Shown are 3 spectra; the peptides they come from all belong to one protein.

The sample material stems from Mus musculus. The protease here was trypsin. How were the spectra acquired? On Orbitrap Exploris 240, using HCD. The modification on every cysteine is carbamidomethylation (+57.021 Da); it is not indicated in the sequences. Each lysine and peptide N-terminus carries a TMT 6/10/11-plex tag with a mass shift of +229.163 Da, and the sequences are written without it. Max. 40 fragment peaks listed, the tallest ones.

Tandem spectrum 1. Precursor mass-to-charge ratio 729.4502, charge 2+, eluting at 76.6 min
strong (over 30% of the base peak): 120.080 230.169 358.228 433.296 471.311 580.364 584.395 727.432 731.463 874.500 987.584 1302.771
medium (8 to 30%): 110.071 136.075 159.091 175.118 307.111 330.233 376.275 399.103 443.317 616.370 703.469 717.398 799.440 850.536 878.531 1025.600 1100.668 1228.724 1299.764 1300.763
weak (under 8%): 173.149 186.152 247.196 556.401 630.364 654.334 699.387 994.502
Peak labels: y1 376.275, y2 433.296, y3 580.364, y4 727.432, y5 874.500, y6 987.584, y7 1100.668, b1 358.228, b2 471.311, b3 584.395, b4 731.463, b5 878.531, b6 1025.600, a1 330.233, a2 443.317, a3 556.401, a4 703.469, a5 850.536, imm F 120.080, whole tag 230.169
Proposed peptide: QILFFFGK (very strong)

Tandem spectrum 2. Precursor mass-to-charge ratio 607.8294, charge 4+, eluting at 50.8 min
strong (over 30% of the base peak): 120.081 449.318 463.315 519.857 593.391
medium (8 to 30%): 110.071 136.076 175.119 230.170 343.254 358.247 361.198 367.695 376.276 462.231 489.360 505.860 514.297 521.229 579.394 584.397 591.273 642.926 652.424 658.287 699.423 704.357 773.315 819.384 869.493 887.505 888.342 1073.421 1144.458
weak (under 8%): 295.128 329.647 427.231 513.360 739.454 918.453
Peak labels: y1 175.119, y2 361.198, y3 521.229, y4 658.287, y4^2+ 329.647, y5 773.315, y6 888.342, y8 1073.421, y9 1144.458, b3^2+ 358.247, b5^2+ 463.315, b6^2+ 519.857, b7^2+ 593.391, b8^2+ 642.926, imm H 110.071, imm F 120.081, whole tag 230.170
Proposed peptide: AKGPILFVAGQDDHCWR (very strong)

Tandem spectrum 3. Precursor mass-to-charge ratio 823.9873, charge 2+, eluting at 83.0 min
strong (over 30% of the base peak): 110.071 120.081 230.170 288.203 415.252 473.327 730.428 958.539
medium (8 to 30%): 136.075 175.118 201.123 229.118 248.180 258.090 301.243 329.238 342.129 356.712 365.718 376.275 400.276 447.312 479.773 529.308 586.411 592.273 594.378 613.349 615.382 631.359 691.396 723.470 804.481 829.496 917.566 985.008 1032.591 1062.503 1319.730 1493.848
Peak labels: y1 175.118, y2 288.203, y5 615.382, b1 329.238, b2 400.276, b5 691.396, b6 804.481, b7 917.566, b8 1032.591, a1 301.243, imm F 120.081, whole tag 230.170
Proposed peptide: VAFSGILDIVDIR (very strong)

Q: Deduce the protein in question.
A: Peroxisomal succinyl-coenzyme A thioesterase (Acot4, Q8BWN8).

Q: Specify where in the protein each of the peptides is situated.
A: VAFSGILDIVDIR (284-296), AKGPILFVAGQDDHCWR (314-330), QILFFFGK (401-408).

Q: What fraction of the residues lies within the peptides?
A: They cover 9% of the protein, 38 of its 421 residues.